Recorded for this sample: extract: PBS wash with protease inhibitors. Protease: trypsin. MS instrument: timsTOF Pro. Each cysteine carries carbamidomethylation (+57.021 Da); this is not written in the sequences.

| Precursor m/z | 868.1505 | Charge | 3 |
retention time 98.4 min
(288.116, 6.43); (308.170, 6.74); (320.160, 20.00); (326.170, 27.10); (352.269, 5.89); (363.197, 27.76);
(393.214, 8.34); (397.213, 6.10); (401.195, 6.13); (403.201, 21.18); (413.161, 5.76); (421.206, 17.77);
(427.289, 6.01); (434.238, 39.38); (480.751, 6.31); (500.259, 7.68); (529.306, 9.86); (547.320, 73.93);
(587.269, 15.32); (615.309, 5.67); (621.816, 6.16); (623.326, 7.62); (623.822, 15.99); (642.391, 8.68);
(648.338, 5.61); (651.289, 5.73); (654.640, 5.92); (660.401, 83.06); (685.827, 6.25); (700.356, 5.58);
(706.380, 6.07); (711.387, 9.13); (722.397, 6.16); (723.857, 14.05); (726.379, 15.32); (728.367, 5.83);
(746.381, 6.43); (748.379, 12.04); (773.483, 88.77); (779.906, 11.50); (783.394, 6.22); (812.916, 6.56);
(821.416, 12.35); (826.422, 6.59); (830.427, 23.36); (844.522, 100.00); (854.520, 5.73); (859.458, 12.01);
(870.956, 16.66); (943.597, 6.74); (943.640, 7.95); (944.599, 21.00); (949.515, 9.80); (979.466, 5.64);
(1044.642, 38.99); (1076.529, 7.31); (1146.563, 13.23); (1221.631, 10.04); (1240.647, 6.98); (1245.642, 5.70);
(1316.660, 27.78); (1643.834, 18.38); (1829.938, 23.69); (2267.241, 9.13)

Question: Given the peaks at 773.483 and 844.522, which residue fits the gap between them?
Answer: Spacing 71.039 -> alanine (A), residue mass 71.037.

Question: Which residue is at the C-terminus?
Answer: That is arginine (R).

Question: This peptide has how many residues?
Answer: It contains 25 residues.

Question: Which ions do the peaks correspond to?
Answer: 363.197 = y3+ +TSR | 434.238 = y4+ +A | 547.320 = y5+ +L | 660.401 = y6+ +L | 773.483 = y7+ +L | 844.522 = y8+ +A | 943.597 = y9+ +V | 1044.642 = y10+ +T | 320.160 = b3+ +VGY | 421.206 = b4+ +T | 746.381 = b7+ +PEV | 859.458 = b8+ +L | 1146.563 = b11+ +TDA | 1245.642 = b12+ +V | 1316.660 = b13+ +A | 1829.938 = b18+ | 529.306 = y5-H2O+ | 642.391 = y6-H2O+ | 403.201 = b4-H2O+ | 500.259 = b5-H2O+ | 728.367 = b7-H2O+ | 393.214 = a4+ | 288.116 = int TDA | 326.170 = int PEV

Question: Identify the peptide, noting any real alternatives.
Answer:
- VGYTPEVLTDAVAELTVALLLATSR, 0.99